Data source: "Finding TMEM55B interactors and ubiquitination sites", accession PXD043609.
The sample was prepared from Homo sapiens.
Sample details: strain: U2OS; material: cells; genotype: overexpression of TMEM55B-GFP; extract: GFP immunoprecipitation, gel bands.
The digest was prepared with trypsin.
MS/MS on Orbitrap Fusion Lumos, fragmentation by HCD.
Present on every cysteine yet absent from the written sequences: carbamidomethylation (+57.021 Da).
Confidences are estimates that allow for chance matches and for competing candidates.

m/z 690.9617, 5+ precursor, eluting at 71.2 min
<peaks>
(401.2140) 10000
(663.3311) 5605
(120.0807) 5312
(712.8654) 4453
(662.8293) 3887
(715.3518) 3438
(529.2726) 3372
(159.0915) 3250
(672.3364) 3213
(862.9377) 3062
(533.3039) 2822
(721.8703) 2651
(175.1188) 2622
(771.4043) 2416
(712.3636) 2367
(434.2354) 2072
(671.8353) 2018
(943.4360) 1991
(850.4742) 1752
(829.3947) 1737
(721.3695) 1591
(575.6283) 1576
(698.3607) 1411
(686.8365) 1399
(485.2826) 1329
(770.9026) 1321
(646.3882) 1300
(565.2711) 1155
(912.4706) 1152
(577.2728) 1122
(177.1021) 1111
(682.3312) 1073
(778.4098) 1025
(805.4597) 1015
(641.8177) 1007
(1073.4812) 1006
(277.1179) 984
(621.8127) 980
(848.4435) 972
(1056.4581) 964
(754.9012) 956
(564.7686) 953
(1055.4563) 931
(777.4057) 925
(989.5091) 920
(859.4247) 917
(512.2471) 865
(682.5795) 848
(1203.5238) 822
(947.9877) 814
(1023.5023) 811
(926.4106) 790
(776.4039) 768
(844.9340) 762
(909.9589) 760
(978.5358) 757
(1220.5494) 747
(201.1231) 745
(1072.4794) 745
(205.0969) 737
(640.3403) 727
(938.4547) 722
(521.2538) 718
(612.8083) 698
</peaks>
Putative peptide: RGPESLPVGHHDIITDVATFQTTQGFIVTASR (0.90)
Modifications: none | Molecular formula: C152H240N44O48 | Error: +0.9 ppm | Cleavages seen: 13 of 31 | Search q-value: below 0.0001 | Stretches of unproven order: R1-L6, P7-D12, T15-D16, T19-T23, G25-F26, T29-S31
What each peak is: 175.12: y(1), 434.24: y(4), 533.30: y(5), 646.39: y(6), 850.47: y(8), 978.54: y(9), 640.34: b(6), 641.82: b(12)^2, 698.36: b(13)^2, 754.90: b(14)^2, 862.94: b(16)^2, 575.63: b(16)^3, 912.47: b(17)^2, 947.99: b(18)^2, 989.51: b(19)-H2O^2, 120.08: imm F